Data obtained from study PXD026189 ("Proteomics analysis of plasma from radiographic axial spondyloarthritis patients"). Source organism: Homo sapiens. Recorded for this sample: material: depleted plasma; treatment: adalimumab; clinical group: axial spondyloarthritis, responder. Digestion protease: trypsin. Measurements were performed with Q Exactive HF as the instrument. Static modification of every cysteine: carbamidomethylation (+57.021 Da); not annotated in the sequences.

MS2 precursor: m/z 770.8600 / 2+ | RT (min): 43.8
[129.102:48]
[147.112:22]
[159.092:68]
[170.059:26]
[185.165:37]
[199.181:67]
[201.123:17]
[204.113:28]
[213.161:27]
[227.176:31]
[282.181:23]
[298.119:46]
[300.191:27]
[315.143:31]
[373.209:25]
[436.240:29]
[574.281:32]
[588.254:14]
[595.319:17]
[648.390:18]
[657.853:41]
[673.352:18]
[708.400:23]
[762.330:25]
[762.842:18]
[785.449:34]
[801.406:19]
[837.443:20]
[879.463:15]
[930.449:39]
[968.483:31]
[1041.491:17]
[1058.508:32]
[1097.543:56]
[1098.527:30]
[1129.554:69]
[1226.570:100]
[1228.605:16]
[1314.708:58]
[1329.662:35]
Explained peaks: 147.112 y1 +K; 595.319 y4 +YRQ[+0.9840]; 708.400 y5 +L; 837.443 y6 +E; 968.483 y7 +M; 1226.570 y9 +EE; 315.143 b2 +WQ; 129.102 y1-H2O; 298.119 b2-NH3; 159.092 imm W
Potential peptides:
1) WQEEMELYRQ[+0.9840]K	0.95
PTMs: deamidation on Q10
Theoretical neutral mass: 1539.7028 Da
Precursor mass error: +1.7 ppm
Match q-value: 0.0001
Protein match: Apolipoprotein A-I (APOA1, P02647)
Observed mass: 1539.705 Da